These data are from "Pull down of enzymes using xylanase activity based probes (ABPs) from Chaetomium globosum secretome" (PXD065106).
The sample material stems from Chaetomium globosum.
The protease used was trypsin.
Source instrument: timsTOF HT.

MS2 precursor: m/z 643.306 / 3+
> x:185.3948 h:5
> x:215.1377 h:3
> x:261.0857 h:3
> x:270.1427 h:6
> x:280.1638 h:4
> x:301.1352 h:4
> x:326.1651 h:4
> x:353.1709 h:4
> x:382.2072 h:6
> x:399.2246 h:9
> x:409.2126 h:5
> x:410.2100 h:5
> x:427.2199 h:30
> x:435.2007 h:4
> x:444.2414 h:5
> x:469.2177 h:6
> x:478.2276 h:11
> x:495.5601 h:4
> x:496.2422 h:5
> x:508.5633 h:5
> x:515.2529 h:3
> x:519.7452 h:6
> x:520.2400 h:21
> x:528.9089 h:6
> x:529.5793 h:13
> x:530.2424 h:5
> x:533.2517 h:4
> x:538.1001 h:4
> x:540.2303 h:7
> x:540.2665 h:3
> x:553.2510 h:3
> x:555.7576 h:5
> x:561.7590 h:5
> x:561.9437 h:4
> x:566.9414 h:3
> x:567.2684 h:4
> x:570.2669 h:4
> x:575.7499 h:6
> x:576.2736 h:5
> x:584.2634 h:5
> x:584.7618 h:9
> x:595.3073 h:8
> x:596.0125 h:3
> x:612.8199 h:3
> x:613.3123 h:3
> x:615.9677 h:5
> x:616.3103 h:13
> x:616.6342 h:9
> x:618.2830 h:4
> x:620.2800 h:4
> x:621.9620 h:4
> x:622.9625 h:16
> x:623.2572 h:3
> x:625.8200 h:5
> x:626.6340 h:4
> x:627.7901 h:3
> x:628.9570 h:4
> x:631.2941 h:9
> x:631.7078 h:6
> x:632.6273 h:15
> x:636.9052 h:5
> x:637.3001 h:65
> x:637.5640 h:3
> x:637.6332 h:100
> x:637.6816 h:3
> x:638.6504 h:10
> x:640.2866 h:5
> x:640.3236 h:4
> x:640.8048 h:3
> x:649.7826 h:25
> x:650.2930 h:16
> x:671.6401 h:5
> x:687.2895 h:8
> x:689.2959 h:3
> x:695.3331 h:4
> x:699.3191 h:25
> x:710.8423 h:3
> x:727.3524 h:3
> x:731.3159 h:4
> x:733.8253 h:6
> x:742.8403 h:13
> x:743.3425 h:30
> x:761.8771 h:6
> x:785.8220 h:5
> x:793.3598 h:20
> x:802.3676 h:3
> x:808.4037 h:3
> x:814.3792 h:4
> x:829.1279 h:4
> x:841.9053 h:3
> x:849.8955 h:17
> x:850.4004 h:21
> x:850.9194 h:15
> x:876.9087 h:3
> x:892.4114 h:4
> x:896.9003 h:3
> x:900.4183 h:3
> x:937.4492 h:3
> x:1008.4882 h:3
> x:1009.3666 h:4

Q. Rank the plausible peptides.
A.
#1 QTLTSVMETHINNVM(ox)GH: very high

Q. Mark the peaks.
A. 687.2895 is y6, 937.4492 is y8, 469.2177 is y8^2, 519.7452 is y9^2, 584.2634 is y10^2, 649.7826 is y11^2, 699.3191 is y12^2, 742.8403 is y13^2, 793.3598 is y14^2, 849.8955 is y15^2, 900.4183 is y16^2, 444.2414 is b4, 575.7499 is y10-NH3^2, 733.8253 is y13-H2O^2, 326.1651 is b3-NH3, 427.2199 is b4-NH3, 613.3123 is b6-NH3, 555.7576 is b10-H2O^2, 637.3001 is precursor-H2O^3, 637.6332 is precursor-NH3^3, 215.1377 is internal TL, 850.4004 is y15^2 13C

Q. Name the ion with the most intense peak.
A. What appears at m/z 637.6332 is precursor-NH3^3, namely the whole peptide after loss of ammonia.

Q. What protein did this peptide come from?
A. Beta-xylanase (CHGG_00030, Q2HIC4), residues 119 to 135.

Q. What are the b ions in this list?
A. b4.